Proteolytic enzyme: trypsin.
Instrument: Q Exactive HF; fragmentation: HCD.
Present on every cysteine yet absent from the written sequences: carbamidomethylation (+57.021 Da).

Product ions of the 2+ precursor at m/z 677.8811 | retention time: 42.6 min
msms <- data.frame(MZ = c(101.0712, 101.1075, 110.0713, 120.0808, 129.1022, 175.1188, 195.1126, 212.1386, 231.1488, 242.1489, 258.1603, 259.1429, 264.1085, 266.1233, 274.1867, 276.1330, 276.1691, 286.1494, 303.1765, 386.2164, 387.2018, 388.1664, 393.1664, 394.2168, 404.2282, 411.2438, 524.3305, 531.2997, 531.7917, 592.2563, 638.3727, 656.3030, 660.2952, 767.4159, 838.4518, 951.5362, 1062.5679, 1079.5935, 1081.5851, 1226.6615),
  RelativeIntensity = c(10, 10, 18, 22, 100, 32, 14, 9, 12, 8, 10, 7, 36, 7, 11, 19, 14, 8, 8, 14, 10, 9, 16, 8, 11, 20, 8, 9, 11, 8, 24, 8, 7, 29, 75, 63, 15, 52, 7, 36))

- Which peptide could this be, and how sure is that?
  KFQLAENIHVR (confidence 99%)

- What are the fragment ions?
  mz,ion
838.4518,y7
951.5362,y8
1079.5935,y9
1226.6615,y10
175.1188,y1
767.4159,y6
638.3727,y5
120.0808,imm. F
411.2438,y3
276.1330,internal FQ
110.0713,imm. H
1062.5679,y9-17
276.1691,b2
386.2164,b3-18
531.7917,y9-17^2
274.1867,y2
404.2282,b3
101.1075,a1
101.0712,imm. Q
258.1603,b2-18
387.2018,b3-17
531.2997,y9-18^2
524.3305,y4
242.1489,internal QL
394.2168,y3-17
259.1429,b2-17
1081.5851,b9